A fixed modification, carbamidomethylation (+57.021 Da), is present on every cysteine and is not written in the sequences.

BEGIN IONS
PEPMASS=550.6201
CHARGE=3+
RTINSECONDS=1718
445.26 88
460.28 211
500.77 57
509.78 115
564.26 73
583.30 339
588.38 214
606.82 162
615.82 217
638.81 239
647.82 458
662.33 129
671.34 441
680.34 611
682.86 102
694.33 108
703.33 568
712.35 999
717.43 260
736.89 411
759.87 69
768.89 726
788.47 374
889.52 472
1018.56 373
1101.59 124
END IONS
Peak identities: y4 = 460.28 | y5 = 588.38 | y6 = 717.43 | y7 = 788.47 | y8 = 889.52 | y8²⁺ = 445.26 | y9 = 1018.56 | y9²⁺ = 509.78 | y10²⁺ = 583.30 | y11²⁺ = 647.82 | y12²⁺ = 712.35 | y13²⁺ = 768.89 | y9-H2O²⁺ = 500.77 | y10-CH4SO = 1101.59 | y11-CH4SO²⁺ = 615.82 | y11-H2O²⁺ = 638.81 | y12-CH4SO²⁺ = 680.34 | y12-H2O²⁺ = 703.33 | y13-CH4SO²⁺ = 736.89 | y13-H2O²⁺ = 759.87
Putative peptide: ILEEM(+15.99)ETAEKALTR
How sure: confident, 99%
Could also be: none
Modified residues: oxidation on M5; Molecular formula: C69H120N18O26S; Theoretical neutral mass: 1648.8342 Da; Measured neutral mass: 1648.838 Da; Stretches of unproven order: A11-R14

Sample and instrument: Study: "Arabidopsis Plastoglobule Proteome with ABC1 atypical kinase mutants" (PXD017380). The sample comes from Arabidopsis thaliana. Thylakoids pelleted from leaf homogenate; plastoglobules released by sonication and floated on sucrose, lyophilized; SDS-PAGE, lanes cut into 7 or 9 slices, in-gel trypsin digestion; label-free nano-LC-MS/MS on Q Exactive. Sample details: strain: Col-0; time: 2.5 weeks growth; medium: soil, 16 hour photoperiod. Proteins were digested with trypsin. Acquisition instrument: Q Exactive.